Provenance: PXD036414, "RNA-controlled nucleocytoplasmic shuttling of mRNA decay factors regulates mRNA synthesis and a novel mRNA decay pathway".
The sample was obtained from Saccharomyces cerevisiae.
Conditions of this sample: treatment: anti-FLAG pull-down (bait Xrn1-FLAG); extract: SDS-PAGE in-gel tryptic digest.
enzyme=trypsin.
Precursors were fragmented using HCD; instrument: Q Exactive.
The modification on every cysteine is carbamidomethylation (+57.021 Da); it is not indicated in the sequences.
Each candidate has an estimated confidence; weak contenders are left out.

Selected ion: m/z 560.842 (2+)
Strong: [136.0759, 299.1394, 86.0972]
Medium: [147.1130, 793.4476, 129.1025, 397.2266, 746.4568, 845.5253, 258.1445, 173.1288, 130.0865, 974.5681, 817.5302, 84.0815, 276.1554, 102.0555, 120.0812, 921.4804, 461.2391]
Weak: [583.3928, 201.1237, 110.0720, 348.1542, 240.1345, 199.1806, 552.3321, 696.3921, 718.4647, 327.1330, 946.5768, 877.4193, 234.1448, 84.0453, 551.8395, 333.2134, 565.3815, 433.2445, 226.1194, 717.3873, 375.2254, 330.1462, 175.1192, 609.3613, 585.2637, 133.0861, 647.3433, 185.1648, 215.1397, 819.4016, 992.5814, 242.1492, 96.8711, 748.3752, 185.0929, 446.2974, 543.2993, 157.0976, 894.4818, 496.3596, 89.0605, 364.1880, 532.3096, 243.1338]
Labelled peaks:
ion	m/z
y1	147.1130
y2	276.1554
y3	375.2254
b4	496.3596
b5	583.3928
b6	746.4568
b7	845.5253
b8	974.5681
y1-H2O	129.1025
y1-NH3	130.0865
y2-H2O	258.1445
b5-H2O	565.3815
a6	718.4647
a7	817.5302
a8	946.5768
precursor-H2O++	551.8395
precursor-NH3++	552.3321
int. LS-CO	173.1288
int. LS	201.1237
int. LSY	364.1880
imm. E-H2O	84.0453
imm. K-NH3	84.0815
imm. L/I	86.0972
imm. E	102.0555
imm. Y	136.0759
Matches:
#1 RILLSYVEK - 99%
Formula: C52H89N13O14 | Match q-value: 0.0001 | Protein match: Low-affinity Fe(2+) transport protein (FET4, P40988) | Protein positions: 534-542 | Order not shown by the fragments: R1-L4